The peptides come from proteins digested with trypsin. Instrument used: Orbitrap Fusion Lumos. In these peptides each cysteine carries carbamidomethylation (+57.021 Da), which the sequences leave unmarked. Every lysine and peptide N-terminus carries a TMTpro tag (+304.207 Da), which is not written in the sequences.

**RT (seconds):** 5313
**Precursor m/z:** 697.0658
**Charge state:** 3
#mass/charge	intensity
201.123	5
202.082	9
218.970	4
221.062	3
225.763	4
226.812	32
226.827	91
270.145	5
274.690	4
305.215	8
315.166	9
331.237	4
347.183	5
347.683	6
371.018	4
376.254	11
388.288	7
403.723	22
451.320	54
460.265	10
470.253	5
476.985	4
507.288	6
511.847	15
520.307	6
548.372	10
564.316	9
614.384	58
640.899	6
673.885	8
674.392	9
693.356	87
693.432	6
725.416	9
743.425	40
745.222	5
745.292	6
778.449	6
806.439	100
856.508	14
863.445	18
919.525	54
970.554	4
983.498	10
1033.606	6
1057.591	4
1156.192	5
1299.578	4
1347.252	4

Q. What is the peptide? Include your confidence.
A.
1. AMGELLLSNLEYK - 0.99

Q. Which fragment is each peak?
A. 451.320 -> y1 +K, 614.384 -> y2 +Y, 743.425 -> y3 +E, 856.508 -> y4 +L, 970.554 -> y5 +N, 1057.591 -> y6 +S, 376.254 -> b1 +A, 507.288 -> b2 +M, 564.316 -> b3 +G, 693.356 -> b4 +E, 806.439 -> b5 +L, 919.525 -> b6 +L, 725.416 -> y3-H2O, 778.449 -> a5, 201.123 -> LS internal, 202.082 -> SN internal, 315.166 -> LSN internal, 305.215 -> cleaved tag

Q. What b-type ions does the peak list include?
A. b1, b2, b3, b4, b5 and b6.

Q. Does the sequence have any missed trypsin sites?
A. Missed cleavages: none.

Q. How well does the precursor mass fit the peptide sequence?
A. The theoretical value, m/z 697.0668, yields a relative error of -1.5 ppm.

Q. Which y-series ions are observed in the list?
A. y1, y2, y3, y4, y5 and y6.